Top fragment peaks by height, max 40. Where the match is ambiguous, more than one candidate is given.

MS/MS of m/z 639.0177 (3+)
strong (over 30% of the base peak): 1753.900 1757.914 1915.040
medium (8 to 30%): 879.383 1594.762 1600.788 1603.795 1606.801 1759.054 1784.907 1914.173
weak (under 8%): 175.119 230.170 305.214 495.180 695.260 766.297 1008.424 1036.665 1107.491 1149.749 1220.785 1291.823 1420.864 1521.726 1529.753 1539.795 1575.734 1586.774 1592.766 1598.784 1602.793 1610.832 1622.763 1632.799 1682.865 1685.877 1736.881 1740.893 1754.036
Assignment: [TMTpro]-AK[TMTpro]VELAAEC[Carbamidomethyl]C[Carbamidomethyl]R, almost certain, 99%
Molecular formula: C68[13C]14H141N19[15N]4O24S2
Calculated mass: 1914.0312 Da
Error: +0.0 ppm
Backbone bonds with an ion: 9 of 10
Protein match: Rho guanine nucleotide exchange factor 1 (Arhgef1, Q9Z1I6)
Organism: Rattus norvegicus
Measured neutral mass: 1914.031 Da
Order not shown by the fragments: none
Annotated peaks: y1 175.12; y3 495.18; y5 695.26; y6 766.30; y7 879.38; y8 1008.42; y9 1107.49; y10 1539.80; b4 1036.67; b5 1149.75; b6 1220.79; b7 1291.82; b8 1420.86; p 1915.04; cleaved tag 305.21

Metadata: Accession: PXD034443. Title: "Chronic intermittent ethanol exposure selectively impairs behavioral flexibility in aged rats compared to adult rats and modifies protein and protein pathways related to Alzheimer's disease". The sample derives from Rattus norvegicus. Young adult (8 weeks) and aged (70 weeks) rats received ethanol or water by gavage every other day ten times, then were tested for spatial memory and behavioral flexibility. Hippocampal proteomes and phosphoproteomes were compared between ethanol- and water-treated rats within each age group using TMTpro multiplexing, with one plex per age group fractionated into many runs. Protease: trypsin. Instrument of acquisition: Q Exactive HF.